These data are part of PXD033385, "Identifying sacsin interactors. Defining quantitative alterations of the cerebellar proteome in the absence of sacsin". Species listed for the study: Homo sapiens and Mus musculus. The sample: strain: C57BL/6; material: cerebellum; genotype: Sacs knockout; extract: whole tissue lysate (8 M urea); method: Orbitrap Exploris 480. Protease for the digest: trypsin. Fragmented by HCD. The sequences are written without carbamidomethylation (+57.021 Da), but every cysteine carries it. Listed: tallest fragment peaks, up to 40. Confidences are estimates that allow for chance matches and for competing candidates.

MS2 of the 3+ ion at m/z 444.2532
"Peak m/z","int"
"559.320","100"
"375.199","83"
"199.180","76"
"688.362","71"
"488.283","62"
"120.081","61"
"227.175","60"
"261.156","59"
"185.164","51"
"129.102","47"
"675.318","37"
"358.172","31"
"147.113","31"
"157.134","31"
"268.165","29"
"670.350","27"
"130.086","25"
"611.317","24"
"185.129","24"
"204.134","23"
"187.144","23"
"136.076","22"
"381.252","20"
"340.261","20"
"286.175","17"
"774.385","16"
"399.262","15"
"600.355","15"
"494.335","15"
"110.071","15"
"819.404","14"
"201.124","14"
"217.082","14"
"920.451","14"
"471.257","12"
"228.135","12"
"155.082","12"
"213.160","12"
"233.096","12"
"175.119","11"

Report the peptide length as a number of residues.
Its length is 13 residues.

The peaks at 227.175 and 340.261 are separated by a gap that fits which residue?
gap=113.086; residue=leucine or isoleucine (L/I); residue mass=113.084

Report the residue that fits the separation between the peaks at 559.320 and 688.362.
Between the peaks lies a gap of 129.042, matching glutamate (E), for which the residue mass is 129.043.

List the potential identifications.
LLLATMEALNGGK (0.99)

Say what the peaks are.
y6 559.320, y4 375.199, a2 199.180, y7 688.362, y5 488.283, b2 227.175, y3 261.156, y1-H2O 129.102, y4-NH3 358.172, y1 147.113, internal-LA-CO 157.134, internal-LAT-H2O 268.165, y7-H2O 670.350, y1-NH3 130.086, internal-LA 185.129, y2 204.134, b3 340.261, internal-LAT 286.175, internal-LLAT 399.262, b5-H2O 494.335, y8 819.404, y9 920.451, y5-NH3 471.257, internal-LN 228.135, internal-TM 233.096

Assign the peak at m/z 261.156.
m/z 261.156 is due to y3, that is, the last 3 residues (GGK), charge 1+.

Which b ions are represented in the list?
b2 and b3.